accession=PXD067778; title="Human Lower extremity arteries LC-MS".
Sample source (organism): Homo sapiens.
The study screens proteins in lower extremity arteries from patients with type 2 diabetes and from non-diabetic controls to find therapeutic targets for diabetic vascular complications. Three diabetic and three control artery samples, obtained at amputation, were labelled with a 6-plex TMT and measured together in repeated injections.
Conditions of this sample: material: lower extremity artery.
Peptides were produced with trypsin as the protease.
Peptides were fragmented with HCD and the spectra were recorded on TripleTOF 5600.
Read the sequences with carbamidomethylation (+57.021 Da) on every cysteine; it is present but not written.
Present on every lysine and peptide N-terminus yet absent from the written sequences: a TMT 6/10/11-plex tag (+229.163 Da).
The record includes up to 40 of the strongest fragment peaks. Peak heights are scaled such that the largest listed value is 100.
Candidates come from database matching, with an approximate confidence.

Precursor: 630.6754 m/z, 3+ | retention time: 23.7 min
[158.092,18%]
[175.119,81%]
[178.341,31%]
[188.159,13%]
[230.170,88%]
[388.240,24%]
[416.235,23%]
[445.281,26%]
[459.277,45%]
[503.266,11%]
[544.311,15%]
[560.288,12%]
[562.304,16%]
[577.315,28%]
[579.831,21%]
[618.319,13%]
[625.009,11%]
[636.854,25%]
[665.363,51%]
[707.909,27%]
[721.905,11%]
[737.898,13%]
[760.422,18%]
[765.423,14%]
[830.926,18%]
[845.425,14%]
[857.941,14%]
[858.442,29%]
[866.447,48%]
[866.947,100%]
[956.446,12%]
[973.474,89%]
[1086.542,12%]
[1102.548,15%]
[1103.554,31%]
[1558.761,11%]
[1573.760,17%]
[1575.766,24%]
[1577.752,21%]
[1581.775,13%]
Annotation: 175.119 (y1), 618.319 (y6), 973.474 (y10), 737.898 (y13++), 416.235 (b2), 503.266 (b3), 560.288 (b4), 459.277 (b5++), 544.311 (b7++), 579.831 (b8++), 636.854 (b9++), 665.363 (b10++), 721.905 (b11++), 765.423 (b12++), 158.092 (y1-NH3), 956.446 (y10-NH3), 388.240 (a2), 230.170 (tag ion)
Match: GESGKP(+15.99)GANGLSGER (leaning, 75%)
Observed mass: 1889.004 Da